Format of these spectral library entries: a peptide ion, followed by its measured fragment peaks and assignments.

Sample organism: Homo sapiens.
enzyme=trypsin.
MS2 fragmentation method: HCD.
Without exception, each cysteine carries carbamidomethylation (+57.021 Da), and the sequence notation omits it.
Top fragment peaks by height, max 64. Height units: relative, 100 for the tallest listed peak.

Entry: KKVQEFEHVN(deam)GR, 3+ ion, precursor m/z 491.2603
101.071: 5 immonium Q
101.108: 5 a1
102.055: 9 immonium E
110.072: 38 immonium H
117.103: 29
120.081: 10 immonium F
122.081: 4
129.102: 100 b2^2+
130.086: 21
147.113: 33
159.091: 16
175.119: 10 y1
211.108: 14
216.135: 4
222.018: 4
228.134: 25 internal VQ
232.140: 65 y2
240.171: 4 b2-NH3
253.093: 11
257.198: 4 b2
292.151: 19 y5^2+
312.919: 5
313.903: 5
333.192: 28
340.928: 4
347.167: 45 y3
348.123: 4
354.928: 4
357.174: 4 internal VQE
420.994: 4
444.222: 5
446.237: 32 y4
448.561: 4 y11^3+
452.534: 9
485.254: 5 parent-H2O^3+
485.585: 27 parent-NH3^3+
499.771: 9
513.770: 5 b8^2+
549.749: 15 y9-H2O^2+
550.248: 18 y9-NH3^2+
551.240: 4
556.260: 8
558.758: 9 y9^2+
565.266: 10
577.259: 9
583.295: 16 y5
590.767: 9
604.760: 4
608.291: 22 y10^2+
613.771: 9
622.784: 19
669.290: 5
672.338: 21 y11^2+
677.803: 17
678.295: 22
686.799: 10
712.329: 4 y6
713.343: 4
753.345: 4
777.338: 9
859.395: 5 y7
905.426: 4
988.438: 10 y8
992.458: 4
Certainty: very strong, 99%

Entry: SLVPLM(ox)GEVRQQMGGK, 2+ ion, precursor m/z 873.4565
110.072: 2
129.102: 5 y1-H2O
130.086: 3 y1-NH3
147.113: 5 y1
173.129: 16 a2
183.149: 5 internal PL-CO
201.124: 39 b2
204.134: 4 y2
211.144: 4 internal PL
215.138: 1
255.171: 1
261.157: 8 y3
300.192: 6 b3
358.180: 3 internal PLM(ox)
392.197: 4 y4
397.246: 1 b4
506.106: 1
559.802: 6
586.794: 1 y11-CH4SO^2+
587.303: 1
593.789: 1
618.795: 4 y11^2+
675.337: 1 y12^2+
677.849: 1
683.356: 2
691.864: 51 y13-CH4SO^2+
714.855: 1 y13-H2O^2+
715.353: 9 y13-NH3^2+
723.864: 100 y13^2+
741.403: 5 y14-CH4SO^2+
741.903: 6 y14-CH4SO^2+ 13C
773.396: 14 y14^2+
804.417: 4 y7
841.455: 27 parent-CH4SO^2+
864.960: 3
865.433: 1
878.989: 1
879.496: 3
903.472: 4 y8
991.551: 3
991.980: 3
1089.552: 9 y10
1116.575: 1
1118.602: 1
1122.558: 1
1172.582: 5 y11-CH4SO
1236.583: 5 y11
1237.604: 1
1282.630: 1
1283.611: 1
1319.622: 1
1349.649: 2
1382.721: 14 y13-CH4SO
1446.720: 21 y13
1448.701: 2
1486.769: 2
1549.789: 1
1550.156: 1
Certainty: very strong, 99%

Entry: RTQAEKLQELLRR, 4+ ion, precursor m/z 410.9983
129.103: 10
147.048: 2
175.121: 4 y1
193.613: 1 b3^2+
239.164: 1
240.135: 2
258.158: 3 b2
275.185: 3
277.988: 4
279.200: 6 y4^2+
295.014: 100
295.997: 3
305.994: 54
313.024: 1
314.195: 1 y2-NH3
324.003: 1
327.081: 1
335.009: 6
337.025: 23
343.723: 1 y5^2+
346.887: 2
352.036: 5
352.563: 2 y8^3+
369.127: 1
386.217: 8 b3
389.574: 1
394.047: 2
396.236: 1
398.747: 1 y6-H2O^2+
399.239: 2 y6-NH3^2+
402.236: 1
402.488: 1
405.237: 2 b7-H2O^2+
406.495: 6 parent-H2O^4+
406.743: 13 parent-NH3^4+
406.994: 10 parent-NH3^4+ 13C
407.751: 14 y6^2+
414.242: 1 b7^2+
419.258: 1 y10^3+
427.280: 3 y3-NH3
429.261: 5 a4
440.228: 2 b4-NH3
457.256: 10 b4
464.295: 29 y7^2+
469.282: 1
489.625: 1 b12^3+
495.625: 1 y12^3+
519.831: 2 y8-NH3^2+
528.343: 17 y8^2+
540.367: 1 y4-NH3
558.307: 4 a5
569.272: 2 b5-NH3
583.857: 1 y9-H2O^2+
584.360: 2 y9-H2O^2+ 13C
586.300: 11 b5
592.865: 7 y9^2+
603.325: 1
621.339: 2
628.384: 5 y10^2+
669.405: 1 y5-NH3
708.372: 2
714.395: 2 b6
797.466: 1 y6-NH3
Certainty: very strong, 99%